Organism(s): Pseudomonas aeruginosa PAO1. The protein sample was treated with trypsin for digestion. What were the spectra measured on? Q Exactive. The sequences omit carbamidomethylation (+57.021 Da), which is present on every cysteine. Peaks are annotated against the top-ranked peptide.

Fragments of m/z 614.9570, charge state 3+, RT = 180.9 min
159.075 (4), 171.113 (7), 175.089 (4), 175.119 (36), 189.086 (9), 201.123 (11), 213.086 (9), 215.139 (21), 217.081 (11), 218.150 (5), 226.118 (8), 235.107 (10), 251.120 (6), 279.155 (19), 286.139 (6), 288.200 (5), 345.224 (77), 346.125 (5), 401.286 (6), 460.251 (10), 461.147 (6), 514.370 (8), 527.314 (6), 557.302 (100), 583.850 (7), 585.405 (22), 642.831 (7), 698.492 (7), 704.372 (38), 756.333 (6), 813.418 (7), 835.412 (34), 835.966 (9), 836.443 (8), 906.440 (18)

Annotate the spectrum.
175.12 (y1 +R) | 345.22 (y3 +IG) | 460.25 (y4 +D) | 557.30 (y5 +P) | 279.16 (y5^2+) | 704.37 (y6 +F) | 835.41 (y7 +M) | 906.44 (y8 +A) | 217.08 (b2 +SE) | 346.13 (b3 +E) | 461.15 (b4 +D) | 756.33 (b7-H2O) | 189.09 (a2) | 171.11 (int. IG) | 213.09 (int. PD) | 235.11 (int. YA) | 286.14 (int. DIG)

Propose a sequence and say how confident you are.
SEEDVLTYAMFPDIGR
Confidence: 99%
Not ruled out: none in contention
Another precursor seems to contribute: ITGLDGPGESSELALLLR (3+), giving 215.14 (b2) | 288.20 (y2) | 401.29 (y3) | 514.37 (y4) | 585.41 (y5) | 698.49 (y6)